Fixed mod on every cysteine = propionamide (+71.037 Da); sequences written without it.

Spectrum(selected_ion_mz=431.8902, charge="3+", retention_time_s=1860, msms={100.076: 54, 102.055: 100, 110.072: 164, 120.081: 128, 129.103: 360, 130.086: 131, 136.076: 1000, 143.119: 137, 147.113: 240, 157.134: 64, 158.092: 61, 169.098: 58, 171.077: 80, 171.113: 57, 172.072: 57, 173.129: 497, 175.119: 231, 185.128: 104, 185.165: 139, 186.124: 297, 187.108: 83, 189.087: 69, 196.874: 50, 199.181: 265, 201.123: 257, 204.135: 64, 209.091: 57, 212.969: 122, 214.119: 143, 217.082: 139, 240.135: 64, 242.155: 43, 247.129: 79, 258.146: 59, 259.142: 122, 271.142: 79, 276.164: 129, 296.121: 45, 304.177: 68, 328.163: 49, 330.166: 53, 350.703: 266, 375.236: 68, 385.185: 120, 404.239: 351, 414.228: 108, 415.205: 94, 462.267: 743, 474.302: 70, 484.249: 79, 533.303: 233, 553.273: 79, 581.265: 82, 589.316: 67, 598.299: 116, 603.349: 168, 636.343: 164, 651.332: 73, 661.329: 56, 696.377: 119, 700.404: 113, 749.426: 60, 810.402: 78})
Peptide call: NVNGVNYASVTR - 0.99
Mods: none | Formula: C54H88N18O19 | Precursor mass error: +1.1 ppm | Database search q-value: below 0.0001 | From protein: Cathepsin Z (CTSZ, P05689) | Organism: Bos taurus | Order not fixed by the main ion series: N1-V2
Annotation: 136.08 [Y immonium], 158.09 [y1-NH3], 169.10 [int SV-H2O], 172.07 [int NG], 173.13 [int VT-CO], 175.12 [y1], 186.12 [a2], 187.11 [int SV], 201.12 [int VT], 214.12 [b2], 258.15 [y5-H2O²⁺], 259.14 [y2-NH3], 271.14 [int VNG], 276.16 [y2], 328.16 [b3], 375.24 [y3], 385.19 [b4], 462.27 [y4], 484.25 [b5], 533.30 [y5], 581.27 [b6-NH3], 598.30 [b6], 696.38 [y6], 810.40 [y7]

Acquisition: The sample originates from Bos taurus. Recorded for this sample: strain: German Holstein; material: kidney cortex and medulla; medium: total mixed ration, 15% crude protein. Proteins were digested with trypsin. The spectra were recorded on Q Exactive HF.